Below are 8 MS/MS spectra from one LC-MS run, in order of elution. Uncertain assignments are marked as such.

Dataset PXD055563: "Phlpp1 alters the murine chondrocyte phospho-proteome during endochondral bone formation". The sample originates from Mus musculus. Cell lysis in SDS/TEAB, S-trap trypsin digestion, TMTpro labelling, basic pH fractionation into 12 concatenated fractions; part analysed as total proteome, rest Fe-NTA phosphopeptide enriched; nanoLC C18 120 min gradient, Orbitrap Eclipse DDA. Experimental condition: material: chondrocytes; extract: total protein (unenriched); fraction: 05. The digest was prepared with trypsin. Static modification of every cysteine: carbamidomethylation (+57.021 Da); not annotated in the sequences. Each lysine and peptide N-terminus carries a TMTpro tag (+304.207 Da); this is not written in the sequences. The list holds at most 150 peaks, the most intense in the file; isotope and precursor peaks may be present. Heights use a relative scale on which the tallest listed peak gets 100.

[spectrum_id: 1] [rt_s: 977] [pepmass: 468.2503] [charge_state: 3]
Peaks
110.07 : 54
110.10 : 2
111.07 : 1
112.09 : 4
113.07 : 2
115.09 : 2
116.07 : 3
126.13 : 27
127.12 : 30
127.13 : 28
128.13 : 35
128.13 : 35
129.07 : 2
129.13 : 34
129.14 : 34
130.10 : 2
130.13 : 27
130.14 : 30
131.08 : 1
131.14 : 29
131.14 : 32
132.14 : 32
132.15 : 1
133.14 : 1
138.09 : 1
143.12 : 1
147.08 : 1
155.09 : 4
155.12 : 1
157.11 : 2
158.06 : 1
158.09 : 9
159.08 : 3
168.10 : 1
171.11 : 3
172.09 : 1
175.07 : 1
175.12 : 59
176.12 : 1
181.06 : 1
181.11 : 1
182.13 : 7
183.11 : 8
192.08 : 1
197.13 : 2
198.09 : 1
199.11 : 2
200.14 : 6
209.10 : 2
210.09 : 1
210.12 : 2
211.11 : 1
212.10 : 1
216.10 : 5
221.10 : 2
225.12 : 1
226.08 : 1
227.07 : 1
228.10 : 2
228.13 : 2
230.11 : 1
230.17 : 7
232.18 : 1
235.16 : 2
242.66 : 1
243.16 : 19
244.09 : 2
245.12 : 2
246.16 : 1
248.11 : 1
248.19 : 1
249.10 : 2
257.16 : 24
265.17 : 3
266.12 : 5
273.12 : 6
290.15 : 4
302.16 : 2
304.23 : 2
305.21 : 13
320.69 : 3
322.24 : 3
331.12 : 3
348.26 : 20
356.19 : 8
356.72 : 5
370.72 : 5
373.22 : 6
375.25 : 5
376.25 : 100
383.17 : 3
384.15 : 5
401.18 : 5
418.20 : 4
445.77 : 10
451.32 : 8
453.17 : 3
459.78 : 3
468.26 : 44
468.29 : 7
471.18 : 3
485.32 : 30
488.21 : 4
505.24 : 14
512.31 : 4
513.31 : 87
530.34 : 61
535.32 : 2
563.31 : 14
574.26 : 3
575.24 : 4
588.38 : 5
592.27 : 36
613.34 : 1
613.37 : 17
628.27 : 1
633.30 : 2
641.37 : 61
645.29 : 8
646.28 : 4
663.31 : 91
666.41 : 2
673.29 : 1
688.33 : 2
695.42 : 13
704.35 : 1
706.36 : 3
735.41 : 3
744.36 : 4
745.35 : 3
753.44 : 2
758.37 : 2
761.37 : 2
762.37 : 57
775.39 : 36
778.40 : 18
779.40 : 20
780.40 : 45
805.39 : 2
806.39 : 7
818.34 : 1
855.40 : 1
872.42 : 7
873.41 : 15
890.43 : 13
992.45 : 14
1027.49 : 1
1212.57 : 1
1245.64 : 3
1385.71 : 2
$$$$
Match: AHQVASSQDR (99%)
Modified residues: only the fixed ones; Order not shown by the fragments: none
Fragment ions:
110.07,immonium H
111.07,immonium H iso1
112.09,immonium R-NH3
126.13,reporter
127.12,reporter
127.13,reporter
128.13,reporter
128.13,reporter
129.13,reporter
129.14,reporter
130.13,reporter
130.14,reporter
131.08,int. AS-CO
131.14,reporter
131.14,reporter
132.14,reporter
132.15,reporter
133.14,reporter
143.12,int. VA-CO
147.08,int. SS-CO
157.11,y1-H2O
158.09,y1-NH3
159.08,int. AS
171.11,int. VA
175.07,int. SS
175.12,y1
176.12,y1 iso1
198.09,int. SQ-H2O
200.14,int. QV-CO
216.10,int. SQ
228.13,int. QV
244.09,int. QD
257.16,b2++
266.12,int. HQ
273.12,y2-NH3
290.15,y2
305.21,tag ion
331.12,int. SQD
348.26,a1
370.72,b4++
376.25,b1
401.18,y3-NH3
418.20,y3
485.32,a2
488.21,y4-NH3
505.24,y4
513.31,b2
574.26,y5-H2O
575.24,y5-NH3
592.27,y5
613.37,a3
641.37,b3
645.29,y6-H2O
646.28,y6-NH3
663.31,y6
744.36,y7-H2O
745.35,y7-NH3
762.37,y7
872.42,y8-H2O
873.41,y8-NH3
890.43,y8
1027.49,y9

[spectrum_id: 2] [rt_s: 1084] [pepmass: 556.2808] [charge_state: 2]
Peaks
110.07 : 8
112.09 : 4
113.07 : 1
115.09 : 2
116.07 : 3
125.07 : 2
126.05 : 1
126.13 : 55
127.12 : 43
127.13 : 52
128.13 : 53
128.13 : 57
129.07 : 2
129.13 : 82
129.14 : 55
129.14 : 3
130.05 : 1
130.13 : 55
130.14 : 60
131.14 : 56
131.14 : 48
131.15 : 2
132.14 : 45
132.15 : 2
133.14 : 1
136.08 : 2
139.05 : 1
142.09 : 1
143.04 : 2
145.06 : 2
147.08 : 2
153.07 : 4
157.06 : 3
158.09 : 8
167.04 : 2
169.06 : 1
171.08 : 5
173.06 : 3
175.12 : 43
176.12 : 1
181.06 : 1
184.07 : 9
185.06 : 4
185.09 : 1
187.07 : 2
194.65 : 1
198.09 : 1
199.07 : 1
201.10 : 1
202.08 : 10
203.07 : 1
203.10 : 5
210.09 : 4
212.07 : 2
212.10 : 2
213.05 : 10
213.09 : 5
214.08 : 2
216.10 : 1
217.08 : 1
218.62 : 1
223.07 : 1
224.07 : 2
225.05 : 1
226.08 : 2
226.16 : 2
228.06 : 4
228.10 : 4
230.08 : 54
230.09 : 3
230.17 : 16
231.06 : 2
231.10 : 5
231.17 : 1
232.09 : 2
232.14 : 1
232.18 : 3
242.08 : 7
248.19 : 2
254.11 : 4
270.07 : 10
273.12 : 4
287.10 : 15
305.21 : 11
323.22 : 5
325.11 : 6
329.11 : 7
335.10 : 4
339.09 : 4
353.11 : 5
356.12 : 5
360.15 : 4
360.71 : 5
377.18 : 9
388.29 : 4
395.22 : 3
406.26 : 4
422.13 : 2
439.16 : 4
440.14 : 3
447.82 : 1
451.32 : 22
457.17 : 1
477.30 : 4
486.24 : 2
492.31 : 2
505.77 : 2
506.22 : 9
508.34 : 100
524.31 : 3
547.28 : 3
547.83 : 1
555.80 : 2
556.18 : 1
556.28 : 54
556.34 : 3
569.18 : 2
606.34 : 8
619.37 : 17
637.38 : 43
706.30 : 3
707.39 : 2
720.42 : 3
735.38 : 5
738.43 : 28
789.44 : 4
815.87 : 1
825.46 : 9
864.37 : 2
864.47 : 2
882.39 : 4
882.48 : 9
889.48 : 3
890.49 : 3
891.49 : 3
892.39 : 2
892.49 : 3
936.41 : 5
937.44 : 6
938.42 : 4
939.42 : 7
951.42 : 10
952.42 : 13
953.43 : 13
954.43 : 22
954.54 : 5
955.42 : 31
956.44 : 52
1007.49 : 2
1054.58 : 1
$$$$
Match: TAEESDR (90%)
Modified residues: only the fixed ones; Order not shown by the fragments: S5-D6
Fragment ions:
112.09,immonium R-NH3
126.13,reporter
127.12,reporter
127.13,reporter
128.13,reporter
128.13,reporter
129.13,reporter
129.14,reporter
129.14,reporter
130.13,reporter
130.14,reporter
131.14,reporter
131.14,reporter
131.15,reporter
132.14,reporter
132.15,reporter
133.14,reporter
158.09,y1-NH3
175.12,y1
176.12,y1 iso1
273.12,y2-NH3
305.21,tag ion
360.15,y3-NH3
377.18,y3
406.26,b1
477.30,b2
506.22,y4
547.28,p-H2O++
556.28,p++
606.34,b3
706.30,y6
707.39,a4
735.38,b4
937.44,b6

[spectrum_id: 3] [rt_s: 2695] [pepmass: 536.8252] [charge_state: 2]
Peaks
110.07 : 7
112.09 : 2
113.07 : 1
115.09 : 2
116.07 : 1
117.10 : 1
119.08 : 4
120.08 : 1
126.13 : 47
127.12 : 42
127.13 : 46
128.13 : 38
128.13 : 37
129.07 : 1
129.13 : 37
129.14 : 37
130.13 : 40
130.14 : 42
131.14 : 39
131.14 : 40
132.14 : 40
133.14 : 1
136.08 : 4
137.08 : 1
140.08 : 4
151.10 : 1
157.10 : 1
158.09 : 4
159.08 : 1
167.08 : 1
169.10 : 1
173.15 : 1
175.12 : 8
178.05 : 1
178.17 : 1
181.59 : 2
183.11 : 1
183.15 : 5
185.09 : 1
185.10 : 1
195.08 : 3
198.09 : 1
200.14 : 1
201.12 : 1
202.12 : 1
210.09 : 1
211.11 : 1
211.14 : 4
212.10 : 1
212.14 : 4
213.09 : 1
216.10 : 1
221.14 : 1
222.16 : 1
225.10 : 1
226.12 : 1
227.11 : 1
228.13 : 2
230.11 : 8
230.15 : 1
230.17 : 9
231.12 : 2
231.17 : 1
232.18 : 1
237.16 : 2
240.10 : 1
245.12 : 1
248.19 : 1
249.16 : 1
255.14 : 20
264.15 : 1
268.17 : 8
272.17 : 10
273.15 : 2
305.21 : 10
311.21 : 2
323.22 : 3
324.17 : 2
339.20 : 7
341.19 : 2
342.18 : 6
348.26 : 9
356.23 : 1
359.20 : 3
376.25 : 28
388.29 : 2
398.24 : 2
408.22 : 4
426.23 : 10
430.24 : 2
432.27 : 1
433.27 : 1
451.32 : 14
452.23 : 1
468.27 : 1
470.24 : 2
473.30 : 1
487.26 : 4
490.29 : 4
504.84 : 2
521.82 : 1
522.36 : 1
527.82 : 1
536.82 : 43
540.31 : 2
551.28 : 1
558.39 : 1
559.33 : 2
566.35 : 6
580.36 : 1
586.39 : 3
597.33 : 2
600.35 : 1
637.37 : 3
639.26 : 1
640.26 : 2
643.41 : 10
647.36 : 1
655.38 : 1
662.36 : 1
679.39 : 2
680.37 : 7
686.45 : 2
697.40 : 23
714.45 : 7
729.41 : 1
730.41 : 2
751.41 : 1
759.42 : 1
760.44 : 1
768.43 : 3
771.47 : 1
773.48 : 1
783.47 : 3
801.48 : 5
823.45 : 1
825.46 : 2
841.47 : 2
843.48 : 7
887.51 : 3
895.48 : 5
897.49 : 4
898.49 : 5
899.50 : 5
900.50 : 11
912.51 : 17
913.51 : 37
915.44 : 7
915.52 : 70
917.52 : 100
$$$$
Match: APLGASPR (99%)
Modified residues: only the fixed ones; Order not shown by the fragments: none
Fragment ions:
112.09,immonium R-NH3
126.13,reporter
127.12,reporter
127.13,reporter
128.13,reporter
128.13,reporter
129.13,reporter
129.14,reporter
130.13,reporter
130.14,reporter
131.14,reporter
131.14,reporter
132.14,reporter
133.14,reporter
158.09,y1-NH3
175.12,y1
198.09,int. GAS-H2O
216.10,int. GAS
255.14,y2-NH3
268.17,int. PLG
272.17,y2
305.21,tag ion
339.20,int. PLGA
341.19,y3-H2O
342.18,y3-NH3
348.26,a1
359.20,y3
376.25,b1
426.23,int. PLGAS
430.24,y4
470.24,y5-NH3
473.30,b2
487.26,y5
527.82,p-H2O++
536.82,p++
558.39,a3
586.39,b3
600.35,y6
643.41,b4
679.39,y7-H2O
680.37,y7-NH3
686.45,a5
697.40,y7
714.45,b5
773.48,a6
783.47,b6-H2O
801.48,b6

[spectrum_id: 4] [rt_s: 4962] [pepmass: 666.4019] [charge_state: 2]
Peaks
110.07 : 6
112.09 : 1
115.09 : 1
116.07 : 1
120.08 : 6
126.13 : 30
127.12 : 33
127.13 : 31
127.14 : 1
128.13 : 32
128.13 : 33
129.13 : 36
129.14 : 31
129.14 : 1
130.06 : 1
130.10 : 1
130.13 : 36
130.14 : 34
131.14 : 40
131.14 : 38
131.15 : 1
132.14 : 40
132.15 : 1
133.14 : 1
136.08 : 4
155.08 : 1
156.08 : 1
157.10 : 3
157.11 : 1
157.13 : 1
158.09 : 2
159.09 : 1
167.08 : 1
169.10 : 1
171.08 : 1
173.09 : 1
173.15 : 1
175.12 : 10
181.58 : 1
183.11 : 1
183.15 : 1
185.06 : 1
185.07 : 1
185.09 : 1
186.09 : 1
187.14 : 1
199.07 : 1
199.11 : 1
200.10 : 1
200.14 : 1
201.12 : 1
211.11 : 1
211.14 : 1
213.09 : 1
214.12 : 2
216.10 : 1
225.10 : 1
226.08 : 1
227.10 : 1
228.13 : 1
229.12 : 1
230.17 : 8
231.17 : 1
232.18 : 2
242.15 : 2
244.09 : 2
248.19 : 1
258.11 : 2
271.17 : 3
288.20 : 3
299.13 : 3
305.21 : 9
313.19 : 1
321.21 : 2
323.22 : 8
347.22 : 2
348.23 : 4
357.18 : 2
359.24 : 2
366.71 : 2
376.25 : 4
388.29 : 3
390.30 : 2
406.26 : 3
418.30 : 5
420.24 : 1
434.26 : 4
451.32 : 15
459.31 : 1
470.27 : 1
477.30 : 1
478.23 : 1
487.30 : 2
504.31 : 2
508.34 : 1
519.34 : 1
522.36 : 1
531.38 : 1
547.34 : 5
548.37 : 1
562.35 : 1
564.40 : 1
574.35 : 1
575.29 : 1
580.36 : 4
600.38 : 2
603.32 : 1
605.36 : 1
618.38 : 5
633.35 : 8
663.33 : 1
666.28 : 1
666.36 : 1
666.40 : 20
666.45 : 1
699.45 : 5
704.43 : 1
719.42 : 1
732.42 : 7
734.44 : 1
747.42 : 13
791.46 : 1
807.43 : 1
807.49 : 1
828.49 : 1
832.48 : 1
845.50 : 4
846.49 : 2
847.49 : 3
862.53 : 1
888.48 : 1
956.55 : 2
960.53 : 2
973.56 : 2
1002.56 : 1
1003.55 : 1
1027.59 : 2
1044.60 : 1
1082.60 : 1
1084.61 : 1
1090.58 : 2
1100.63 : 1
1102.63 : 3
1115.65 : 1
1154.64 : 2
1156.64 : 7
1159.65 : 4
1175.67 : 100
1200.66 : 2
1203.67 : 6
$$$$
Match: AADALVAGAIR (45%); alternatively AADAVLAGAIR (45%)
These differ by one swap of neighbours.
Fragment ions under the best match:
112.09,immonium R-NH3
126.13,reporter
127.12,reporter
127.13,reporter
127.14,reporter
128.13,reporter
128.13,reporter
129.13,reporter
129.14,reporter
129.14,reporter
130.13,reporter
130.14,reporter
131.14,reporter
131.14,reporter
131.15,reporter
132.14,reporter
132.15,reporter
133.14,reporter
157.11,y1-H2O
158.09,y1-NH3
175.12,y1
271.17,y2-NH3
288.20,y2
305.21,tag ion
359.24,y3
376.25,b1
434.26,y9-H2O++
470.27,y5-NH3
487.30,y5
605.36,a4
633.35,b4
666.40,p++
699.45,y7
845.50,b6
956.55,y10
973.56,b8
1044.60,b9

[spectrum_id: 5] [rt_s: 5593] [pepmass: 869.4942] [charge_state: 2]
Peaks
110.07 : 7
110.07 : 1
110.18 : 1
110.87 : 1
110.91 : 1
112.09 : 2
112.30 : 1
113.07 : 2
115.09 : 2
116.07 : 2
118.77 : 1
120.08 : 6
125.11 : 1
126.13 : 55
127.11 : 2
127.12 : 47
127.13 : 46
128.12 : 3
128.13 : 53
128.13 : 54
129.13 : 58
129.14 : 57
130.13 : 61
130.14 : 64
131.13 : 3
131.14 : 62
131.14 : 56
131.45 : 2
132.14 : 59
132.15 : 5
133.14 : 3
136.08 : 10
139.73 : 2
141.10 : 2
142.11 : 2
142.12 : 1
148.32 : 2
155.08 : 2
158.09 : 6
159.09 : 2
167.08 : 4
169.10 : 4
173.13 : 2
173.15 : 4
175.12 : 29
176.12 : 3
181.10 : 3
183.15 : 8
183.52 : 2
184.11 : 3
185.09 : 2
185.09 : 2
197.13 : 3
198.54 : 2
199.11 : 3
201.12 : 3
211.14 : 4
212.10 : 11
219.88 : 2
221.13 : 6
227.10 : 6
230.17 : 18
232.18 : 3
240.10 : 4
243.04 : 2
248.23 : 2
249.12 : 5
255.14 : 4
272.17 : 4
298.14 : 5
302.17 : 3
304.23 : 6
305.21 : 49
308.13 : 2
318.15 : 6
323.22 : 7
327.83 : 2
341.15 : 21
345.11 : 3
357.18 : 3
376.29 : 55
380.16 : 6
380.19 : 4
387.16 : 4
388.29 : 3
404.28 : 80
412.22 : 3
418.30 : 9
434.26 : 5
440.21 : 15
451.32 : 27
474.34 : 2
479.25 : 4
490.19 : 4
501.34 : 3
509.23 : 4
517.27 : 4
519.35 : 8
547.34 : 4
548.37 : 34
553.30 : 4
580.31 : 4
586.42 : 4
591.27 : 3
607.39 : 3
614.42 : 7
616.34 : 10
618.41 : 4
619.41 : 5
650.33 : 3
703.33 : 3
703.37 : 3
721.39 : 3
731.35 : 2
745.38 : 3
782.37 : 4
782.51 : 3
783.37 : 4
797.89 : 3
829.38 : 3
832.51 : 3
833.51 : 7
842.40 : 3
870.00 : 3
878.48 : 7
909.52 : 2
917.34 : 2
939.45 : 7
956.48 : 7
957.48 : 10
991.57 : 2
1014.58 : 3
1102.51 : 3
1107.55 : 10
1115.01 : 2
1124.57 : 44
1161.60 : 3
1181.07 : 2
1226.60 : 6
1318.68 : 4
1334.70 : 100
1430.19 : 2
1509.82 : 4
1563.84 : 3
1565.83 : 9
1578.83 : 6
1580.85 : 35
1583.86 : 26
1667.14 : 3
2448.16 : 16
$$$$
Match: VPIPAPNEVLNDR (99%)
Modified residues: only the fixed ones; Order not shown by the fragments: P4-A5, P6-N7, L10-D12
Fragment ions:
112.09,immonium R-NH3
126.13,reporter
127.12,reporter
127.13,reporter
128.12,reporter
128.13,reporter
128.13,reporter
129.13,reporter
129.14,reporter
130.13,reporter
130.14,reporter
131.13,reporter
131.14,reporter
131.14,reporter
132.14,reporter
132.15,reporter
133.14,reporter
141.10,int. PA-CO
158.09,y1-NH3
169.10,int. PA
175.12,y1
176.12,y1 iso1
183.15,int. PI-CO
184.11,int. PN-CO
211.14,int. PI
212.10,int. PN
305.21,tag ion
341.15,int. PNE
376.29,a1
380.19,int. PAPN
387.16,y3-NH3
404.28,b1
440.21,int. PNEV
501.34,b2
509.23,int. PAPNE
517.27,y4
553.30,int. PNEVL
586.42,a3
614.42,b3
616.34,y5
745.38,y6
782.51,b5
842.40,y7-NH3
939.45,y8-NH3
956.48,y8
1107.55,y10-NH3
1124.57,y10
1334.70,y12

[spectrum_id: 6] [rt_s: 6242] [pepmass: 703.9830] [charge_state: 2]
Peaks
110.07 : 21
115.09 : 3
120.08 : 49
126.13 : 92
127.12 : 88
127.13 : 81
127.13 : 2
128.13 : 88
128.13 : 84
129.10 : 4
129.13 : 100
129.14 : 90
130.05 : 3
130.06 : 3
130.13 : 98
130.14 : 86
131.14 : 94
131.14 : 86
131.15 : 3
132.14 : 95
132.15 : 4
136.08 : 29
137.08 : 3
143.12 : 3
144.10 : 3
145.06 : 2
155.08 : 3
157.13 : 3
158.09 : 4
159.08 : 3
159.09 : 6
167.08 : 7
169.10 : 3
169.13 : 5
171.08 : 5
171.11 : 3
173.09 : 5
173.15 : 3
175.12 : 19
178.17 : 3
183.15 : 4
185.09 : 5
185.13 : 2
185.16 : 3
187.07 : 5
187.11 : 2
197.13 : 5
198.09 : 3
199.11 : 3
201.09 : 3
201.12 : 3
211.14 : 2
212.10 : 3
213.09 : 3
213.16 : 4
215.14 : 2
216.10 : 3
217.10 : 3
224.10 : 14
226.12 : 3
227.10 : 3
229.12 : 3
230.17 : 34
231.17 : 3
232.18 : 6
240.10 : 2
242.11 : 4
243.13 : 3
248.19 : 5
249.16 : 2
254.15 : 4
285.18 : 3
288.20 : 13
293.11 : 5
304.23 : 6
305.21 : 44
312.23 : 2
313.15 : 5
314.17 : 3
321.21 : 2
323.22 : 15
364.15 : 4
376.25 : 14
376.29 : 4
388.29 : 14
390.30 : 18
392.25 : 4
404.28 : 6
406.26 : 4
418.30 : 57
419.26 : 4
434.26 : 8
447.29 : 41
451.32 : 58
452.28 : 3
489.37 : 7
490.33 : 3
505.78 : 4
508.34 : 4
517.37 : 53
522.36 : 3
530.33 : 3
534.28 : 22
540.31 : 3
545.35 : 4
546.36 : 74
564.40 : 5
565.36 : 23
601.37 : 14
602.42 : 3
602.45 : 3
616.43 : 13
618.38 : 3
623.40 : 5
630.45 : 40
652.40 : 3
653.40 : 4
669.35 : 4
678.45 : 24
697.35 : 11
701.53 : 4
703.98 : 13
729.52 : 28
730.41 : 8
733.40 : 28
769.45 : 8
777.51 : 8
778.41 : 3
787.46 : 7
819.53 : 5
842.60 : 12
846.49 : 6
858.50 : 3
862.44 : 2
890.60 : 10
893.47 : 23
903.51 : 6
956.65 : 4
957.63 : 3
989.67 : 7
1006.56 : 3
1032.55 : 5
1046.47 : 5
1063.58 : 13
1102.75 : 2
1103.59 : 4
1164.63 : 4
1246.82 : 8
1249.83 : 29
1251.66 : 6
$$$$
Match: LVLVLNK (99%)
Modified residues: only the fixed ones; Order not shown by the fragments: none
Fragment ions:
126.13,reporter
127.12,reporter
127.13,reporter
127.13,reporter
128.13,reporter
128.13,reporter
129.13,reporter
129.14,reporter
130.13,reporter
130.14,reporter
131.14,reporter
131.14,reporter
131.15,reporter
132.14,reporter
132.15,reporter
305.21,tag ion
312.23,int. VLV
390.30,a1
418.30,b1
451.32,y1
489.37,a2
517.37,b2
565.36,y2
602.45,a3
630.45,b3
678.45,y3
701.53,a4
703.98,p++
729.52,b4
777.51,y4
842.60,b5
890.60,y5
956.65,b6
989.67,y6
Another precursor seems to contribute: AAVPSGASTGIYEALELR [z=3] - y1 175.12, y2 288.20, b2 447.29, y4 530.33, b3 546.36, y5 601.37, y6 730.41, b6 787.46, b7 858.50, y7 893.47, y8 1006.56, y9 1063.58, y10 1164.63, y11 1251.66

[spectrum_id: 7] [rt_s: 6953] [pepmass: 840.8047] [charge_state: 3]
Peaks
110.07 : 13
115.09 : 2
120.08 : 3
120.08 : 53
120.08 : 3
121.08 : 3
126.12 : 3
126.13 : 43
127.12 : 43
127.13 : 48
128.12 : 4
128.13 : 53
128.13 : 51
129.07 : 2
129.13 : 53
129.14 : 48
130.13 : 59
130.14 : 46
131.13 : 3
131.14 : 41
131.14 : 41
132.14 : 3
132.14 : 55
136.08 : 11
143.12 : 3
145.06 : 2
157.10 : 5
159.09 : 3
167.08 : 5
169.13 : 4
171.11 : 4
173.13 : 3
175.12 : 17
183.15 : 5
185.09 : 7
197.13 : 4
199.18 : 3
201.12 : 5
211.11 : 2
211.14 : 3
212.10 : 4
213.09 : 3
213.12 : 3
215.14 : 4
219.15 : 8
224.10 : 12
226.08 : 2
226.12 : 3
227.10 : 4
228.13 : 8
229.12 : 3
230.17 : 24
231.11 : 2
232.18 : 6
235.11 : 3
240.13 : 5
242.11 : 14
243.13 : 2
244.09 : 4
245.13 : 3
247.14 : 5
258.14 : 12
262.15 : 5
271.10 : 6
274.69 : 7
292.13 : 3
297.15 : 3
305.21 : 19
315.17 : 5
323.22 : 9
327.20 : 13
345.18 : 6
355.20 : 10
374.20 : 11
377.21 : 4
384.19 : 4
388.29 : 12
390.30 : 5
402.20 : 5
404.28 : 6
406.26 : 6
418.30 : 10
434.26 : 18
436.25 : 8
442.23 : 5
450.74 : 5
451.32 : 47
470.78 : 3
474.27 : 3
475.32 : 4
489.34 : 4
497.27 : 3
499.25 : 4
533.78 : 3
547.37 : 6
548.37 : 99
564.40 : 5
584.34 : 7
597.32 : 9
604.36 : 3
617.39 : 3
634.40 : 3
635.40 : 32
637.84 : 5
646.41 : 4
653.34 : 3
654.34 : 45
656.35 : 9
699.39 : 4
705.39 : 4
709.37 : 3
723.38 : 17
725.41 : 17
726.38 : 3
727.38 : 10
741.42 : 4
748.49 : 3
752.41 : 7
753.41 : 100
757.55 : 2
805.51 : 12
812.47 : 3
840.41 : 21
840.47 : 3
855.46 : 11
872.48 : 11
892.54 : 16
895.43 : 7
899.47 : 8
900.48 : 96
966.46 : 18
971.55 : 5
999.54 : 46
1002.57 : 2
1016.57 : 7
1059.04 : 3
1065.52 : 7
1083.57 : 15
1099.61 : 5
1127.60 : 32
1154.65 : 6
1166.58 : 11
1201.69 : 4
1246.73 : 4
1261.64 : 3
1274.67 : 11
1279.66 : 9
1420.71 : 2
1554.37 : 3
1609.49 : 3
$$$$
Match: EYGVFVQFPSGLSGLSPK (99%)
Modified residues: only the fixed ones; Order not shown by the fragments: P9-L12
Fragment ions:
120.08,immonium F
121.08,immonium F iso1
126.12,reporter
126.13,reporter
127.12,reporter
127.13,reporter
128.12,reporter
128.13,reporter
128.13,reporter
129.13,reporter
129.14,reporter
130.13,reporter
130.14,reporter
131.13,reporter
131.14,reporter
131.14,reporter
132.14,reporter
132.14,reporter
136.08,immonium Y
143.12,int. GL-CO
145.06,int. SG
157.10,int. GV
167.08,int. PS-H2O
171.11,int. GL
173.13,int. LS-CO
185.09,int. PS
201.12,int. LS
219.15,int. VF-CO
224.10,int. PSG-H2O
228.13,int. VQ
240.13,int. SGL-H2O
242.11,int. PSG
245.13,int. FP
247.14,int. VF
258.14,int. SGL
274.69,y2++
305.21,tag ion
315.17,int. GLSG
345.18,int. SGLS
355.20,int. PSGL
406.26,a1
434.26,b1
442.23,int. PSGLS
451.32,y1
474.27,int. VFVQ
499.25,int. PSGLSG
548.37,y2
597.32,b2
617.39,y3-H2O
635.40,y3
654.34,b3
725.41,a4
748.49,y4
753.41,b4
805.51,y5
872.48,a5
892.54,y6
900.48,b5
971.55,a6
999.54,b6
1099.61,a7
1127.60,b7
1246.73,y10
1274.67,b8

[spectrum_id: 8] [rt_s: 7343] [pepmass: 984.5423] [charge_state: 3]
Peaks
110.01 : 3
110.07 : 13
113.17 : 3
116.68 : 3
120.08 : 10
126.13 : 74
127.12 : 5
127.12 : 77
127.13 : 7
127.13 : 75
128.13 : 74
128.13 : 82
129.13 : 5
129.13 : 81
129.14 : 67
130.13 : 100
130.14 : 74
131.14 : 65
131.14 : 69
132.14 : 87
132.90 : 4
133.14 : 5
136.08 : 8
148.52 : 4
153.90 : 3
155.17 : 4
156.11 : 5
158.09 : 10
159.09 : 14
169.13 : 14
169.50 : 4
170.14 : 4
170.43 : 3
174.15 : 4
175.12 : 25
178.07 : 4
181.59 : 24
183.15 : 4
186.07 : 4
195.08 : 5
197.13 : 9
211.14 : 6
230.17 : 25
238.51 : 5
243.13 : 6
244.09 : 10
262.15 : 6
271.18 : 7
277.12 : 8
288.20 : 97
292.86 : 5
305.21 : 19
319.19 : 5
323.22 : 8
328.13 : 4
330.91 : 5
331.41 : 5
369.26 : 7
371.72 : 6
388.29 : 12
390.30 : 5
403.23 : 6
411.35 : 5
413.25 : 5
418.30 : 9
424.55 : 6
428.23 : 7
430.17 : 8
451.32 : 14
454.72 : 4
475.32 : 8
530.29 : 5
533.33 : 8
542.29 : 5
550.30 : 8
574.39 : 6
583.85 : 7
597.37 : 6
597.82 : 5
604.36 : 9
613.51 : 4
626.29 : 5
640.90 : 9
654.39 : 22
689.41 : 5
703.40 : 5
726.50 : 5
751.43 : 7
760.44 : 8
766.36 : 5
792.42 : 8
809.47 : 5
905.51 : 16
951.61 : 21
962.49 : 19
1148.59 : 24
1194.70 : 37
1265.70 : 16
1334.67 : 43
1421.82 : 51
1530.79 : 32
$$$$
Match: KVDNELNPVWNEILEFDLR (99%)
Modified residues: only the fixed ones; Order not shown by the fragments: V2-D3, P8-V9, N11-E12, L14-E15
Fragment ions:
120.08,immonium F
126.13,reporter
127.12,reporter
127.12,reporter
127.13,reporter
127.13,reporter
128.13,reporter
128.13,reporter
129.13,reporter
129.13,reporter
129.14,reporter
130.13,reporter
130.14,reporter
131.14,reporter
131.14,reporter
132.14,reporter
133.14,reporter
158.09,y1-NH3
159.09,immonium W
169.13,int. PV-CO
170.14,int. PV-CO iso1
175.12,y1
197.13,int. PV
243.13,int. EL
244.09,int. NE
271.18,y2-NH3
277.12,int. EF
288.20,y2
305.21,tag ion
369.26,b1++
403.23,y3
430.17,int. WNE
533.33,b4++
550.30,y4
626.29,int. PVWNE
654.39,b6++
751.43,b8-NH3++
792.42,y6
809.47,b9++
905.51,y7
951.61,b3
1148.59,y9
1194.70,b5
1334.67,y10
1421.82,b7
1530.79,y12